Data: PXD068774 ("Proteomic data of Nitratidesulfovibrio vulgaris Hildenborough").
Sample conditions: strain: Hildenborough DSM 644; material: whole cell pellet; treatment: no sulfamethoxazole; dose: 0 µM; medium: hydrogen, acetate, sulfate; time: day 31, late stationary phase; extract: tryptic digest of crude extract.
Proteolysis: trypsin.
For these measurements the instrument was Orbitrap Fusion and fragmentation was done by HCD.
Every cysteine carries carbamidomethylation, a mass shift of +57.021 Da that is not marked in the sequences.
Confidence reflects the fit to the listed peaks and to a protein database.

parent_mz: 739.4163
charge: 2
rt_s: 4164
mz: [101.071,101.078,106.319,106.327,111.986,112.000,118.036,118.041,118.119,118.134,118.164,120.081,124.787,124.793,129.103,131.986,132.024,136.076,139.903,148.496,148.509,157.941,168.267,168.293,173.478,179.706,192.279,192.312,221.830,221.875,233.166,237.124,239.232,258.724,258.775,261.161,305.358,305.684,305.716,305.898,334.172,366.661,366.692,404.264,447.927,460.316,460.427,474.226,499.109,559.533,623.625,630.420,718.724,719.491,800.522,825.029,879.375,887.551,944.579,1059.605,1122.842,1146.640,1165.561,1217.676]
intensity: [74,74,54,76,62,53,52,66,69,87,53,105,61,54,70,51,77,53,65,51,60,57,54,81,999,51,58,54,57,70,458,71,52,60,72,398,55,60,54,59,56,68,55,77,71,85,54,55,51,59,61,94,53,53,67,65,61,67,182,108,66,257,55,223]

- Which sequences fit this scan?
  IFASDGSAVAVTVIK
Probability correct: 0.99

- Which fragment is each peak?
  - 460.32: y4+
- 630.42: y6+
- 800.52: y8+
- 887.55: y9+
- 944.58: y10+
- 1059.61: y11+
- 1146.64: y12+
- 1217.68: y13+
- 261.16: b2+
- 129.10: y1-H2O+
- 233.17: a2+
- 120.08: imm(F)

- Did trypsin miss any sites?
  None.

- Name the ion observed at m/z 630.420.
  At m/z 630.420: y6+, corresponding to the last 6 residues (AVTVIK), charge 1+.

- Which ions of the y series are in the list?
  y4, y6, y8, y9, y10, y11, y12 and y13.

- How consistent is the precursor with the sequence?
  Expected m/z 739.4167; deviation -0.5 ppm.